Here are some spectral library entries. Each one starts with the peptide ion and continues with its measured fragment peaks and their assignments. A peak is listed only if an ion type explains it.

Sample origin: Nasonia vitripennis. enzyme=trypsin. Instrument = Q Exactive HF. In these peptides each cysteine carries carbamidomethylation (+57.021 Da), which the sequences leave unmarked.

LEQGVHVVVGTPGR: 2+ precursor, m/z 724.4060
101.07 9 Imm-Q
110.07 11 Imm-H
175.12 11 y1
215.14 13 a2
237.14 12 internal-VH
243.13 15 b2
312.17 12 y3-NH3
329.19 33 y3
371.19 10 b3
428.21 18 b4
430.24 7 y4
461.27 31 y9++
487.26 44 y5
499.29 12 a5
527.28 13 b5
539.31 9 y11++
586.33 50 y6
594.34 25 y12-H2O++
594.83 45 y12-NH3++
603.34 28 y12++
636.35 12 a6
664.34 35 b6
667.86 13 y13++
685.40 84 y7
735.41 10 a7
763.41 36 b7
784.47 56 y8
862.48 20 b8
921.53 100 y9
961.55 17 b9
1020.59 9 y10
1077.62 28 y11
1119.62 8 b11
1205.68 10 y12
How sure: 0.99